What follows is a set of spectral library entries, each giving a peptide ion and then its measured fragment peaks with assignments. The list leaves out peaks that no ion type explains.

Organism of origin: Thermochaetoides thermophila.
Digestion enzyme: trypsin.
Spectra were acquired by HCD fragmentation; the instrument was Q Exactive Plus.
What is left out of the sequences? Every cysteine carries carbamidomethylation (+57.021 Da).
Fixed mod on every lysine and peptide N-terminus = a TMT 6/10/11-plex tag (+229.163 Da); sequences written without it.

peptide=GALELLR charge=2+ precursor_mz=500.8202
112.087 4 Imm-R-NH3
158.092 11 y1-NH3
175.119 63 y1
230.170 16 cleaved tag
271.176 14 y2-NH3
287.191 4 b1
288.203 4 y2
330.233 3 a2
358.228 10 b2
384.260 4 y3-NH3
401.286 22 y3
443.316 4 a3
471.312 19 b3
491.817 4 p-H2O++
530.327 3 y4
572.361 10 a4
600.355 100 b4
643.413 5 y5
685.445 10 a5
713.439 80 b5
798.526 4 a6
826.527 20 b6
Reliability: firm, 99%

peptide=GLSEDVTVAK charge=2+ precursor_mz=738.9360
230.170 77 cleaved tag
287.191 19 b1
372.279 15 a2
376.274 53 y1
400.275 22 b2
447.312 44 y2
487.306 14 b3
546.380 19 y3
616.349 18 b4
647.428 36 y4
729.932 27 p-H2O++
731.376 100 b5
746.496 50 y5
830.444 31 b6
861.522 17 y6
913.481 11 b7-H2O
931.491 40 b7
990.568 12 y7
1012.546 12 b8-H2O
1030.561 30 b8
1077.597 26 y8
1101.598 25 b9
Reliability: firm, 99%

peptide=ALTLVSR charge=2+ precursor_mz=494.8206
112.087 10 Imm-R-NH3
158.092 24 y1-NH3
175.119 72 y1
230.170 50 cleaved tag
245.124 32 y2-NH3
262.151 8 y2
273.212 12 a1
301.207 26 b1
344.193 8 y3-NH3
414.291 19 b2
474.302 9 y4
485.816 43 p-H2O++
497.327 10 b3-H2O
515.339 56 b3
575.351 19 y5
600.429 8 a4
610.412 12 b4-H2O
628.423 100 b4
688.435 34 y6
727.491 60 b5
814.526 24 b6
Reliability: firm, 99%